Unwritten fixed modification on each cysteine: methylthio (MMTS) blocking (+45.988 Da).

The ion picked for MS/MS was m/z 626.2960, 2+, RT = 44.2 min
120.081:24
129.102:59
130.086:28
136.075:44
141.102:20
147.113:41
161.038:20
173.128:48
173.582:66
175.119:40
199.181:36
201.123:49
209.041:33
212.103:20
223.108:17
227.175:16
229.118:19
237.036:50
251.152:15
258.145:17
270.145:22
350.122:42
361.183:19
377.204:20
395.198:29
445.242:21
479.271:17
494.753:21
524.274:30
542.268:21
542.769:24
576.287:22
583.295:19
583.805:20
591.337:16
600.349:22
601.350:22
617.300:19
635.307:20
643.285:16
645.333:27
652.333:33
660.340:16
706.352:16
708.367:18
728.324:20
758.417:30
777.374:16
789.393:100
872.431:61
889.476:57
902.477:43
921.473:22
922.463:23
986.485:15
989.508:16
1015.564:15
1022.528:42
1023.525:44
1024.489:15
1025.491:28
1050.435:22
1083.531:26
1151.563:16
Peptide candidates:
  SCLLHQFTEK, probability 0.99
Elemental formula: C54H86N14O16S2 | Mass error: -1.1 ppm | Cleavages seen: 7 of 9 | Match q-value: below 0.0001 | Protein match: Ras-related protein Rab-14 (Rab14, Q91V41) | Species: Mus musculus | Observed mass: 1250.577 Da | Residues the ladder does not order: S1-C2, T8-E9
Marked peaks: 789.39 y6, 129.10 y1-H2O, 237.04 b2, 902.48 y7, 350.12 b3, 147.11 y1, 209.04 a2, 652.33 y5, 524.27 y4, 395.20 y6²⁺, 130.09 y1-NH3, 120.08 immonium F, 728.32 b6, 377.20 y3, 635.31 y5-NH3, 617.30 precursor-H2O²⁺, 258.15 y2-H2O, 1015.56 y8

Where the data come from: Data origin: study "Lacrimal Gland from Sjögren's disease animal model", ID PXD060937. The sample is from Mus musculus. Sample conditions: material: lacrimal gland; strain: BALB/c; health: healthy control; time: 38 weeks of age; extract: urea lysate, S-Trap tryptic digest. enzyme=trypsin. For these measurements the instrument was Orbitrap Fusion ETD and fragmentation was done by HCD.